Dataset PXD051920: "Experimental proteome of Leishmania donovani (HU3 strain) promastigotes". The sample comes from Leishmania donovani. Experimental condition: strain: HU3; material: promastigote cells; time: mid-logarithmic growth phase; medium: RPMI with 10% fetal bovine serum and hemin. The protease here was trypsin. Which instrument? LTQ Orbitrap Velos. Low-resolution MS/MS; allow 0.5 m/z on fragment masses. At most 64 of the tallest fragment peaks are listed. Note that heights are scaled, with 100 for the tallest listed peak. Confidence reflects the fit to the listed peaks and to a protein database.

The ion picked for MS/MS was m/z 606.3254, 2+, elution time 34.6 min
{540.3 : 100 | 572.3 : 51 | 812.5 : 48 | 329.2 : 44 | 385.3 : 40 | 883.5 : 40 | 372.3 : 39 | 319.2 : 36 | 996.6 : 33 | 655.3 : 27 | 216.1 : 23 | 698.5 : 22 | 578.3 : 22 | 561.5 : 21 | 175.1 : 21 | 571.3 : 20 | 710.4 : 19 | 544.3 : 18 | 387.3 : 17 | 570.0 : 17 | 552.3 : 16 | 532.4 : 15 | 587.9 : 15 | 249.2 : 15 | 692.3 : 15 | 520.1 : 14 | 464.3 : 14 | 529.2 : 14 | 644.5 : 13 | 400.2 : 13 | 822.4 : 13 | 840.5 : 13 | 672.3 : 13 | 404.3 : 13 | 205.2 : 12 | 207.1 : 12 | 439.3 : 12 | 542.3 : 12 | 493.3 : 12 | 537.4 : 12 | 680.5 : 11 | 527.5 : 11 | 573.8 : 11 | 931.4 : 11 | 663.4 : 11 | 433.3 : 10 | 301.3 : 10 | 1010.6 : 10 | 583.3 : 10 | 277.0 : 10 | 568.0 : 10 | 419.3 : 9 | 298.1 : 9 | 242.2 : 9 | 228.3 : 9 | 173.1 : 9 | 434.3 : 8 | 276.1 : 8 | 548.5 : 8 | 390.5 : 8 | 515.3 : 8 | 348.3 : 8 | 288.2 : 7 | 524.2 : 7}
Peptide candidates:
1. SQIANSAPAPAGK (confident)
Molecular formula: C51H86N16O18 | Calculated mass: 1210.6306 Da | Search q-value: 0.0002 | Order not shown by the fragments: S1-Q2, S6-A7, P8-A9, P10-K13
Peak identities:
mz,ion
372.3,y4+
540.3,y6+
698.5,y8+
812.5,y9+
883.5,y10+
996.6,y11+
216.1,b2+
329.2,b3+
400.2,b4+
672.3,b7+
840.5,b9+
583.3,b6-H2O+
655.3,b7-NH3+
822.4,b9-H2O+